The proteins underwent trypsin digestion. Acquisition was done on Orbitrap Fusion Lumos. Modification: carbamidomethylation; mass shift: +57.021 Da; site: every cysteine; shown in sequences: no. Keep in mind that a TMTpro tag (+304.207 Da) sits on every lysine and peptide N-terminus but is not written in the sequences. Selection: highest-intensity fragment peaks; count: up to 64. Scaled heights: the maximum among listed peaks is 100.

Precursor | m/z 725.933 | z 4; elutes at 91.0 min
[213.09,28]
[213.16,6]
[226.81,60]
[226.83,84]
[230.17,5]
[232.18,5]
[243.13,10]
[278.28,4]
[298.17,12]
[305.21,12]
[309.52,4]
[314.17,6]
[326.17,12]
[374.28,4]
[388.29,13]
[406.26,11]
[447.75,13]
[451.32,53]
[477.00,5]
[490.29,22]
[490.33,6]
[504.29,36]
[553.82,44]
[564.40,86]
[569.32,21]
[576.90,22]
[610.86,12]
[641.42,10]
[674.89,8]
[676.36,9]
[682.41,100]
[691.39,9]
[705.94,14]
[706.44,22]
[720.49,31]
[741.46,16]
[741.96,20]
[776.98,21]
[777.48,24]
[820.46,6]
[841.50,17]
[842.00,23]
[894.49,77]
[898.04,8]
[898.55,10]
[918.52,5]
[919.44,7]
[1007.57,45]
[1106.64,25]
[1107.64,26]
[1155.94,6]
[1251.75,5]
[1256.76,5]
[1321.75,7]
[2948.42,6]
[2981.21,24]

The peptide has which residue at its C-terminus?
It is lysine (K).

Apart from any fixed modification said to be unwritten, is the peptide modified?
No, none.

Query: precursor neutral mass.
2899.703 Da, obtained as 4 × (m/z − 1.00728).

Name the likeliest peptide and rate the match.
TYLPDIVIEAAEEKGVIK
ID confidence: 0.99

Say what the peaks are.
- b3, 682.41
- y2, 564.40
- b5, 894.49
- y1, 451.32
- b6, 1007.57
- y4, 720.49
- PD internal, 213.09
- b7 M+1, 1107.64
- b7, 1106.64
- y9^2 M+1, 777.48
- y10^2 M+1, 842.00
- y5^2, 576.90
- y7^2 M+1, 706.44
- b2, 569.32
- y9^2, 776.98
- y8^2 M+1, 741.96
- y10^2, 841.50
- y8^2, 741.46
- y7^2, 705.94
- intact tag, 305.21
- LPD internal, 326.17
- b1, 406.26
- y11^2 M+1, 898.55
- y6^2, 641.42
- IE internal, 243.13
- EEK internal, 691.39
- y11^2, 898.04
- IEA internal, 314.17
- KG internal, 490.33
- IV internal, 213.16